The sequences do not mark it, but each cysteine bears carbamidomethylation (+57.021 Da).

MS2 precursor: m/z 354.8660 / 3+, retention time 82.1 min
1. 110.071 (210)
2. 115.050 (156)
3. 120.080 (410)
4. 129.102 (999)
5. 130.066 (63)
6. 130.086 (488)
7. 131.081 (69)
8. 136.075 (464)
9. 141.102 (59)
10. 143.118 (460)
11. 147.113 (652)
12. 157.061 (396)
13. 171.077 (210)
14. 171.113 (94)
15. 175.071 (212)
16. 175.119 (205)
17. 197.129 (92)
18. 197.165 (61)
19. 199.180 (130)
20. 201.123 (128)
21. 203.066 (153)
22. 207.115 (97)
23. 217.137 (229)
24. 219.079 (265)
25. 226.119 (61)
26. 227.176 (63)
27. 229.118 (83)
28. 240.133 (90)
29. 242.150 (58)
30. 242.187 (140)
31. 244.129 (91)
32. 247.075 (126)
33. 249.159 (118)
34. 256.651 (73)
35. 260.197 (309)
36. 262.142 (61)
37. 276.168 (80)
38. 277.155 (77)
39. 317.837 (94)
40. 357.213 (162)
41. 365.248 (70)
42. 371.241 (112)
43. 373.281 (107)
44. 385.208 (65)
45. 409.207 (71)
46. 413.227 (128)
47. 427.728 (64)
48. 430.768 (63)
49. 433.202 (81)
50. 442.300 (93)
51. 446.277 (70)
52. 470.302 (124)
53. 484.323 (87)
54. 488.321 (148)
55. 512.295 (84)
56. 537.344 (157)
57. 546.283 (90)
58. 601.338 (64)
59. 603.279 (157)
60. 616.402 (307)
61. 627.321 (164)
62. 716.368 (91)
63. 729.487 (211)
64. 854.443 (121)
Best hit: SDMLKDIIK
Match probability: 99%
Chemical formula: C46H83N11O15S; Precursor mass error: -2.7 ppm; Matched intensity: 37%; Cleavages seen: 6 of 8; From protein: Melanoma-associated antigen D1 (Maged2, Q9ER67); Species: Mus musculus; Precursor neutral mass: 1061.576 Da; Order not fixed by the main ion series: S1-D2, K5-D6
Peaks accounted for:
1. 110.071 (210) (n/a)
2. 115.050 (156) (n/a)
3. 120.080 (410) (n/a)
4. 129.102 (999) (y1-H2O+)
5. 130.066 (63) (n/a)
6. 130.086 (488) (y1-NH3+)
7. 131.081 (69) (n/a)
8. 136.075 (464) (n/a)
9. 141.102 (59) (n/a)
10. 143.118 (460) (n/a)
11. 147.113 (652) (y1+)
12. 157.061 (396) (n/a)
13. 171.077 (210) (n/a)
14. 171.113 (94) (n/a)
15. 175.071 (212) (a2+)
16. 175.119 (205) (n/a)
17. 197.129 (92) (n/a)
18. 197.165 (61) (n/a)
19. 199.180 (130) (n/a)
20. 201.123 (128) (n/a)
21. 203.066 (153) (b2+)
22. 207.115 (97) (n/a)
23. 217.137 (229) (n/a)
24. 219.079 (265) (n/a)
25. 226.119 (61) (n/a)
26. 227.176 (63) (n/a)
27. 229.118 (83) (n/a)
28. 240.133 (90) (n/a)
29. 242.150 (58) (n/a)
30. 242.187 (140) (y2-H2O+)
31. 244.129 (91) (n/a)
32. 247.075 (126) (n/a)
33. 249.159 (118) (n/a)
34. 256.651 (73) (n/a)
35. 260.197 (309) (y2+)
36. 262.142 (61) (n/a)
37. 276.168 (80) (n/a)
38. 277.155 (77) (n/a)
39. 317.837 (94) (n/a)
40. 357.213 (162) (LKD internal)
41. 365.248 (70) (y6++)
42. 371.241 (112) (n/a)
43. 373.281 (107) (y3+)
44. 385.208 (65) (n/a)
45. 409.207 (71) (n/a)
46. 413.227 (128) (n/a)
47. 427.728 (64) (n/a)
48. 430.768 (63) (y7++)
49. 433.202 (81) (n/a)
50. 442.300 (93) (n/a)
51. 446.277 (70) (n/a)
52. 470.302 (124) (y4-H2O+)
53. 484.323 (87) (n/a)
54. 488.321 (148) (n/a)
55. 512.295 (84) (n/a)
56. 537.344 (157) (n/a)
57. 546.283 (90) (n/a)
58. 601.338 (64) (n/a)
59. 603.279 (157) (n/a)
60. 616.402 (307) (y5+)
61. 627.321 (164) (n/a)
62. 716.368 (91) (n/a)
63. 729.487 (211) (y6+)
64. 854.443 (121) (n/a)

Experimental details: The material is from Mus musculus. Peptides were generated by digestion with trypsin. Mass spectrometer: Orbitrap Exploris 480. Fragmentation method: HCD.